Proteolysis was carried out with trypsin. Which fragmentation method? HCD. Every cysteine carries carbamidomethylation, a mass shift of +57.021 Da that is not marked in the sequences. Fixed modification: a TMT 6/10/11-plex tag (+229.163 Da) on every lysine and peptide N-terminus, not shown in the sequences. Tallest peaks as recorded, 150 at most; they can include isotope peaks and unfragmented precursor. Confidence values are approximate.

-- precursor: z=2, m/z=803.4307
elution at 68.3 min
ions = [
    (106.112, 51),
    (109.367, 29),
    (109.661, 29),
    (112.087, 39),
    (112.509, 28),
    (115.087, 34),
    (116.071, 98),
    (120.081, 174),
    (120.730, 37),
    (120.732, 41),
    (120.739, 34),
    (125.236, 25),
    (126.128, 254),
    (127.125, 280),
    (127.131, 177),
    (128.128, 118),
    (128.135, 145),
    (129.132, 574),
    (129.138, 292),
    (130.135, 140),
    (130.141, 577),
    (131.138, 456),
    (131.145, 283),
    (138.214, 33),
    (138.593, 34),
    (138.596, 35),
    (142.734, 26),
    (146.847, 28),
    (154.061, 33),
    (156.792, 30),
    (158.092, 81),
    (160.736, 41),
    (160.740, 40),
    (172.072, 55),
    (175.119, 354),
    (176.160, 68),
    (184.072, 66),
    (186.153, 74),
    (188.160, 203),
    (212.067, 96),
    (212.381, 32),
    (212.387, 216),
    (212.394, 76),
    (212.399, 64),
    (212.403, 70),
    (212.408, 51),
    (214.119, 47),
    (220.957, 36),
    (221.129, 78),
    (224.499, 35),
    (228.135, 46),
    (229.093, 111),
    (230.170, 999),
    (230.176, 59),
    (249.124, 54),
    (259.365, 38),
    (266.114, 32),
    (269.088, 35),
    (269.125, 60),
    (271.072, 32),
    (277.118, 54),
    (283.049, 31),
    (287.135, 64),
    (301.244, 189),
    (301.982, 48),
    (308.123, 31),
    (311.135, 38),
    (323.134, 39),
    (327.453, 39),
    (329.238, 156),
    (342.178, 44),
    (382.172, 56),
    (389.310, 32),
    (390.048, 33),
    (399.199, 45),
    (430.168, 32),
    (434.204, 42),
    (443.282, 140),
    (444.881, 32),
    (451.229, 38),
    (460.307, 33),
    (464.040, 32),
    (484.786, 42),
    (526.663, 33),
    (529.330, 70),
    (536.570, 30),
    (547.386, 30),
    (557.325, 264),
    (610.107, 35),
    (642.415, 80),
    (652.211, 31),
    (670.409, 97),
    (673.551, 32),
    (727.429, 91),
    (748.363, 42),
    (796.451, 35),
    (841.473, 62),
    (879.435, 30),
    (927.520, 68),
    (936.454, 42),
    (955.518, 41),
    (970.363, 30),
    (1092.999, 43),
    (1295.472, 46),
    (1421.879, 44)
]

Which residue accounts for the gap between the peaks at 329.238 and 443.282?
The gap amounts to 114.044; the matching residue is asparagine (N) at residue mass 114.043.

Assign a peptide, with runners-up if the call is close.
{"VNNLGNNVTFER": "high"}

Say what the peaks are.
175.119 = y1+; 451.229 = y3+; 879.435 = y7+; 936.454 = y8+; 329.238 = b1+; 443.282 = b2+; 557.325 = b3+; 670.409 = b4+; 727.429 = b5+; 841.473 = b6+; 955.518 = b7+; 158.092 = y1-NH3+; 287.135 = y2-NH3+; 434.204 = y3-NH3+; 748.363 = y6-NH3+; 301.244 = a1+; 529.330 = a3+; 642.415 = a4+; 927.520 = a7+; 342.178 = internal NNL; 399.199 = internal NNLG; 112.087 = imm. R-NH3; 120.081 = imm. F; 230.170 = tag ion; 126.128 = tag reporter; 127.125 = tag reporter; 127.131 = tag reporter; 128.128 = tag reporter; 128.135 = tag reporter; 129.132 = tag reporter; 129.138 = tag reporter; 130.135 = tag reporter; 130.141 = tag reporter; 131.138 = tag reporter; 131.145 = tag reporter

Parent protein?
Large ribosomal subunit protein eL22 (RpL22, P50887), residues 225 to 236.

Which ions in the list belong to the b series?
b1, b2, b3, b4, b5, b6 and b7.

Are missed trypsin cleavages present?
It has none.

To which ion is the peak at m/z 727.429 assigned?
The signal at m/z 727.429 corresponds to b5+, namely the first 5 residues (VNNLG), charge 1+.